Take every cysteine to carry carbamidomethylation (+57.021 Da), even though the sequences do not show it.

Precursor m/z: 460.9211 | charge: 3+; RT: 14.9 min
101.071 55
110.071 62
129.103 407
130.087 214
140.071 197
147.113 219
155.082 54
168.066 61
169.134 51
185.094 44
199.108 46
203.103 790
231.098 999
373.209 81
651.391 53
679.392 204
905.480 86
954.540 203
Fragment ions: y1 +K at 147.113; y3 +PE at 373.209; y9 at 954.540; b2 +TE at 231.098; y1-H2O at 129.103; y1-NH3 at 130.087; a2 at 203.103; int(PG) at 155.082
Plausible peptides:
1. TEVPGGTRPLPEK: 90%
Modifications: none
Formula: C60H101N17O20
Theoretical neutral mass: 1379.7409 Da
Precursor mass error: +0.4 ppm
Intensity explained: 78%
Order not shown by the fragments: T1-E2, V3-P4, G5-L10, P11-E12

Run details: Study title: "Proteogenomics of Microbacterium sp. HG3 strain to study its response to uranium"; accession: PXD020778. Biological source: Microbacterium sp. Experimental condition: strain: HG3. Peptides were produced with trypsin as the protease. Tandem mass spectra were obtained on Q Exactive HF.